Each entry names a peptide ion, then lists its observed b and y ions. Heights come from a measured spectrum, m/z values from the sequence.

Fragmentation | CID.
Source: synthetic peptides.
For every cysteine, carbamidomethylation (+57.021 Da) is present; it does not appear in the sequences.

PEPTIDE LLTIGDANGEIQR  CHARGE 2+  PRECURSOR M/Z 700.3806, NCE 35
* 227.175 / 5 (b2)
* 303.178 / 8 (y2)
* 328.223 / 13 (b3)
* 394.206 / 1 (y7++)
* 416.262 / 15 (y3)
* 441.307 / 5 (b4)
* 451.720 / 1 (y8++)
* 480.231 / 8 (y9++)
* 498.329 / 3 (b5)
* 536.773 / 16 (y10++)
* 545.304 / 6 (y4)
* 587.297 / 80 (y11++)
* 602.326 / 24 (y5)
* 613.356 / 6 (b6)
* 643.839 / 5 (y12++)
* 684.393 / 5 (b7)
* 716.369 / 27 (y6)
* 787.406 / 21 (y7)
* 798.436 / 5 (b8)
* 855.457 / 2 (b9)
* 902.433 / 25 (y8)
* 959.454 / 100 (y9)
* 984.500 / 5 (b10)
* 1072.538 / 21 (y10)
* 1097.584 / 4 (b11)
* 1173.586 / 18 (y11)
* 1225.642 / 5 (b12)
* 1286.670 / 1 (y12)

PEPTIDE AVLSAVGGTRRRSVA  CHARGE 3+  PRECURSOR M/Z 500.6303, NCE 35
* 171.113 / 7 (b2)
* 189.123 / 1 (y2)
* 276.155 / 1 (y3)
* 284.197 / 2 (b3)
* 294.682 / 1 (y5++)
* 371.229 / 3 (b4)
* 423.257 / 3 (y7++)
* 432.257 / 1 (y4)
* 442.266 / 10 (b5)
* 456.767 / 15 (b10++)
* 480.278 / 12 (y9++)
* 529.812 / 11 (y10++)
* 534.817 / 1 (b11++)
* 541.334 / 1 (b6)
* 565.331 / 11 (y11++)
* 588.358 / 3 (y5)
* 598.356 / 1 (b7)
* 608.847 / 78 (y12++)
* 612.868 / 2 (b12++)
* 655.377 / 1 (b8)
* 656.384 / 29 (b13++)
* 665.389 / 100 (y13++)
* 705.918 / 3 (b14++)
* 714.923 / 3 (y14++)
* 744.459 / 1 (y6)
* 756.425 / 1 (b9)
* 845.506 / 1 (y7)
* 912.526 / 1 (b10)

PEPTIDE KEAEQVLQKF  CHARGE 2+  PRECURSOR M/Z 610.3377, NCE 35
* 258.145 / 6 (b2)
* 294.181 / 31 (y2)
* 329.182 / 3 (b3)
* 343.179 / 1 (b6++)
* 399.721 / 3 (b7++)
* 422.240 / 11 (y3)
* 446.250 / 1 (y7++)
* 458.225 / 8 (b4)
* 463.751 / 2 (b8++)
* 481.769 / 1 (y8++)
* 527.798 / 9 (b9++)
* 535.324 / 18 (y4)
* 546.290 / 1 (y9++)
* 586.283 / 10 (b5)
* 634.392 / 8 (y5)
* 685.352 / 31 (b6)
* 762.451 / 10 (y6)
* 798.436 / 52 (b7)
* 891.493 / 9 (y7)
* 926.494 / 100 (b8)
* 962.531 / 23 (y8)
* 1054.589 / 8 (b9)
* 1091.573 / 30 (y9)

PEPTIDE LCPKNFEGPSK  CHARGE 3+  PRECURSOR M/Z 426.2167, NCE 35
* 147.113 / 1 (y1)
* 166.102 / 1 (y3++)
* 194.613 / 1 (y4++)
* 234.145 / 1 (y2)
* 250.138 / 1 (b4++)
* 259.134 / 1 (y5++)
* 274.122 / 14 (b2)
* 307.160 / 1 (b5++)
* 331.198 / 1 (y3)
* 332.669 / 1 (y6++)
* 371.175 / 1 (b3)
* 380.694 / 1 (b6++)
* 388.219 / 3 (y4)
* 389.690 / 1 (y7++)
* 445.215 / 1 (b7++)
* 453.738 / 1 (y8++)
* 473.726 / 1 (b8++)
* 499.270 / 1 (b4)
* 502.264 / 100 (y9++)
* 517.262 / 1 (y5)
* 522.253 / 1 (b9++)
* 565.769 / 1 (b10++)
* 582.279 / 4 (y10++)
* 613.313 / 1 (b5)
* 664.330 / 1 (y6)
* 760.381 / 1 (b6)
* 778.373 / 1 (y7)
* 889.424 / 1 (b7)
* 906.468 / 1 (y8)
* 946.445 / 1 (b8)
* 1043.498 / 1 (b9)

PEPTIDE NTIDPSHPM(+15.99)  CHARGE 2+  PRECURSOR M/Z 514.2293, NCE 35
* 166.053 / 9 (y1)
* 216.098 / 32 (b2)
* 244.102 / 1 (y4++)
* 263.106 / 3 (y2)
* 329.182 / 23 (b3)
* 350.142 / 1 (y6++)
* 383.180 / 1 (b7++)
* 400.165 / 2 (y3)
* 406.684 / 5 (y7++)
* 431.706 / 2 (b8++)
* 444.209 / 14 (b4)
* 457.208 / 8 (y8++)
* 487.197 / 5 (y4)
* 541.262 / 1 (b5)
* 584.250 / 26 (y5)
* 628.294 / 1 (b6)
* 699.277 / 100 (y6)
* 765.353 / 2 (b7)
* 812.361 / 82 (y7)
* 862.405 / 8 (b8)
* 913.408 / 1 (y8)

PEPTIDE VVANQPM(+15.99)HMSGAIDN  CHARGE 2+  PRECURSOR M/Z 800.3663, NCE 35
* 248.088 / 4 (y2)
* 361.172 / 10 (y3)
* 384.224 / 3 (b4)
* 432.209 / 3 (y4)
* 447.219 / 1 (b8++)
* 489.230 / 4 (y5)
* 496.202 / 2 (y9++)
* 512.283 / 16 (b5)
* 556.255 / 2 (b10++)
* 576.262 / 6 (y6)
* 584.766 / 4 (b11++)
* 609.336 / 3 (b6)
* 620.284 / 39 (b12++)
* 665.779 / 10 (y12++)
* 676.826 / 47 (b13++)
* 701.298 / 28 (y13++)
* 707.303 / 3 (y7)
* 734.340 / 100 (b14++)
* 750.832 / 6 (y14++)
* 756.371 / 14 (b7)
* 844.362 / 2 (y8)
* 893.430 / 2 (b8)
* 991.397 / 1 (y9)
* 1024.470 / 12 (b9)
* 1088.450 / 40 (y10)
* 1111.502 / 21 (b10)
* 1168.524 / 5 (b11)
* 1216.509 / 3 (y11)
* 1239.561 / 33 (b12)
* 1330.551 / 3 (y12)
* 1352.645 / 21 (b13)
* 1401.589 / 2 (y13)
* 1467.672 / 1 (b14)

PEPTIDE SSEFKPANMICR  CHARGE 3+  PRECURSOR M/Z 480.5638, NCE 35
* 168.078 / 1 (y2++)
* 175.071 / 11 (b2)
* 175.119 / 11 (y1)
* 224.620 / 2 (y3++)
* 290.141 / 3 (y4++)
* 290.142 / 3 (b5++)
* 304.114 / 3 (b3)
* 335.150 / 11 (y2)
* 347.162 / 2 (y5++)
* 374.187 / 1 (b7++)
* 382.681 / 1 (y6++)
* 431.207 / 6 (y7++)
* 431.209 / 6 (b8++)
* 448.234 / 20 (y3)
* 451.182 / 6 (b4)
* 495.255 / 10 (y8++)
* 496.729 / 6 (b9++)
* 553.271 / 2 (b10++)
* 568.789 / 46 (y9++)
* 579.274 / 7 (y4)
* 579.277 / 7 (b5)
* 633.286 / 100 (b11++)
* 633.310 / 100 (y10++)
* 676.826 / 6 (y11++)
* 693.317 / 2 (y5)
* 747.367 / 2 (b7)
* 764.354 / 1 (y6)
* 861.407 / 7 (y7)
* 861.410 / 7 (b8)
* 992.451 / 2 (b9)
* 1105.535 / 1 (b10)

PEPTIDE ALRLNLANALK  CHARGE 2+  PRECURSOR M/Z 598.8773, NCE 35
* 185.128 / 1 (b2)
* 260.197 / 19 (y2)
* 315.203 / 1 (y6++)
* 331.234 / 7 (y3)
* 341.224 / 11 (b6++)
* 341.230 / 11 (b3)
* 376.742 / 4 (b7++)
* 428.766 / 1 (y8++)
* 433.764 / 24 (b8++)
* 445.277 / 14 (y4)
* 454.314 / 3 (b4)
* 469.283 / 58 (b9++)
* 506.817 / 5 (y9++)
* 516.314 / 15 (y5)
* 563.359 / 4 (y10++)
* 568.357 / 12 (b5)
* 629.398 / 7 (y6)
* 681.441 / 18 (b6)
* 743.441 / 8 (y7)
* 752.478 / 31 (b7)
* 856.525 / 15 (y8)
* 866.521 / 27 (b8)
* 937.558 / 83 (b9)
* 1050.642 / 100 (b10)

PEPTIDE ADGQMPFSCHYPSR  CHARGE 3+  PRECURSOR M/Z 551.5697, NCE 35
* 175.119 / 1 (y1)
* 180.106 / 1 (y3++)
* 187.071 / 3 (b2)
* 244.093 / 3 (b3)
* 262.151 / 1 (y2)
* 330.167 / 1 (y5++)
* 359.204 / 2 (y3)
* 372.151 / 6 (b4)
* 410.182 / 2 (y6++)
* 453.698 / 7 (y7++)
* 503.192 / 9 (b5)
* 522.267 / 3 (y4)
* 527.232 / 4 (y8++)
* 566.221 / 1 (b10++)
* 575.759 / 88 (y9++)
* 600.245 / 2 (b6)
* 641.279 / 100 (y10++)
* 647.753 / 3 (b11++)
* 659.326 / 3 (y5)
* 696.279 / 4 (b12++)
* 705.308 / 4 (y11++)
* 733.819 / 53 (y12++)
* 747.313 / 2 (b7)
* 791.332 / 8 (y13++)
* 819.357 / 1 (y6)
* 834.345 / 1 (b8)
* 906.389 / 1 (y7)
* 994.376 / 1 (b9)
* 1053.457 / 1 (y8)
* 1150.510 / 1 (y9)

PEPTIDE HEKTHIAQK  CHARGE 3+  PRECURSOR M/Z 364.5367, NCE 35
* 138.089 / 2 (y2++)
* 147.113 / 7 (y1)
* 198.106 / 1 (b3++)
* 230.150 / 3 (y4++)
* 267.109 / 8 (b2)
* 275.171 / 3 (y2)
* 298.679 / 7 (y5++)
* 317.159 / 25 (b5++)
* 346.208 / 100 (y3)
* 349.203 / 5 (y6++)
* 373.701 / 10 (b6++)
* 395.204 / 4 (b3)
* 409.219 / 5 (b7++)
* 413.251 / 3 (y7++)
* 459.293 / 17 (y4)
* 473.249 / 24 (b8++)
* 477.772 / 8 (y8++)
* 496.251 / 4 (b4)
* 596.352 / 1 (y5)
* 697.399 / 2 (y6)
* 746.394 / 1 (b6)
* 817.432 / 1 (b7)